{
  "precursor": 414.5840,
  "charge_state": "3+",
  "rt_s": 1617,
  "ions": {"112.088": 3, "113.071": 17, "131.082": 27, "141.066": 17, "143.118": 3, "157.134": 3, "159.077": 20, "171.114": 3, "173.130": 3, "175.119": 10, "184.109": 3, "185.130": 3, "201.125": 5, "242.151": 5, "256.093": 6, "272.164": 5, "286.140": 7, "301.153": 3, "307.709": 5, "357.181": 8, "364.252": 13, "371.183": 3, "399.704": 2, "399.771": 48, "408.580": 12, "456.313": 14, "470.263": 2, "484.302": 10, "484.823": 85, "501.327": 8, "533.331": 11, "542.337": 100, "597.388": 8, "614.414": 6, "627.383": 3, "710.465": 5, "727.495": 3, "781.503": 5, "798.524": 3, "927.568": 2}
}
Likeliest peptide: GTDGLALIGIRR
Chance of being right: 0.99
Next best: none
PTMs: none
Molecular formula: C53H96N18O16
Precursor mass error: +4.0 ppm
Observed mass: 1240.730 Da
Assignments: imm(R-NH3) (112.09), a2 (131.08), b2-H2O (141.07), int. GL-CO (143.12), int. LA-CO (157.13), b2 (159.08), int. GL (171.11), y1 (175.12), int. LA (185.13), int. GLA (242.15), b3-H2O (256.09), int. DGL (286.14), y5^2+ (307.71), int. DGLA (357.18), y6^2+ (364.25), y7^2+ (399.77), precursor-H2O^3+ (408.58), y8^2+ (456.31), y4-NH3 (484.30), y9^2+ (484.82), y4 (501.33), y10-H2O^2+ (533.33), y10^2+ (542.34), y5-NH3 (597.39), y5 (614.41), y6-NH3 (710.47), y6 (727.50), y7-NH3 (781.50)

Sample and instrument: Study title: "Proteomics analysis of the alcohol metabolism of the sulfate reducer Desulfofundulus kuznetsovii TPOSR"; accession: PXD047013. The specimen is from Desulfofundulus sp. TPOSR. Experimental condition: strain: TPOSR (DSM 110707); genome: GCF_011393055.1; material: cells; treatment: lactate (20 mM) as electron donor; time: mid-exponential phase. The proteins had been digested by trypsin. Acquisition details: instrument Orbitrap Exploris 480, fragmentation HCD.